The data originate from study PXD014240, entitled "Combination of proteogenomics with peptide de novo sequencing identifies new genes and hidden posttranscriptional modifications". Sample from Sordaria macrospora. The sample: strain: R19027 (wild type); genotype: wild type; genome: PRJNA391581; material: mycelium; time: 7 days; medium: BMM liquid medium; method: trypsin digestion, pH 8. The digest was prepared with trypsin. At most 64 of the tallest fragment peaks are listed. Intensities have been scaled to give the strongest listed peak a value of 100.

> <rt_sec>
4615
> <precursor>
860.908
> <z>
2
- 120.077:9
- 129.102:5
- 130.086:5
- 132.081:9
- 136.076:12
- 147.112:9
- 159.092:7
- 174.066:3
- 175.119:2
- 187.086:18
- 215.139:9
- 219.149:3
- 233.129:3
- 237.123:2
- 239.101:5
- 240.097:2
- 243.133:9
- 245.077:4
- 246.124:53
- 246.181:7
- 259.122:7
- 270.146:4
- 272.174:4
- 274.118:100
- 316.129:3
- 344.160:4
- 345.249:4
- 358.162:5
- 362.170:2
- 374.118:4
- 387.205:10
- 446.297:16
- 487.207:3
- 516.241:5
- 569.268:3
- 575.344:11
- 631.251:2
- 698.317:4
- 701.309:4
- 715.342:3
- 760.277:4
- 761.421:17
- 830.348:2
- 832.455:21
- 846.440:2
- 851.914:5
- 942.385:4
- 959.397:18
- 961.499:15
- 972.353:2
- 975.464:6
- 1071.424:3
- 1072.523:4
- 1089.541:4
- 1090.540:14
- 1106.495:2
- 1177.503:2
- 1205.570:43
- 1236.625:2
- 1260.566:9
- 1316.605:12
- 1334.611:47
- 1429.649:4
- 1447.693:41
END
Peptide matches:
- SWLEDEEAWETVVK (prob. 99%)
Formula: C78H113N17O27; Calculated monoisotopic mass: 1719.7992 Da; Intensity explained: 74%; Backbone bonds with an ion: 12 of 13; Protein: TPR repeat-containing protein (SMACR_07281, A0A8S8ZLY3); Position in protein: 944-957; Taxon: Sordaria macrospora; Measured neutral mass: 1719.801 Da
Matched peaks: 129.102 y1-H2O, 130.086 y1-NH3, 147.112 y1, 159.092 immonium W, 215.139 int LE-CO, 243.133 int LE, 245.077 int ED, 246.124 a2, 246.181 y2, 274.118 b2, 316.129 int WE, 345.249 y3, 358.162 int LED, 374.118 int EDE, 387.205 b3, 446.297 y4, 516.241 b4, 575.344 y5, 715.342 y12-H2O++, 761.421 y6, 832.455 y7, 942.385 b8-H2O, 961.499 y8, 1072.523 y9-H2O, 1090.540 y9, 1205.570 y10, 1316.605 y11-H2O, 1334.611 y11, 1447.693 y12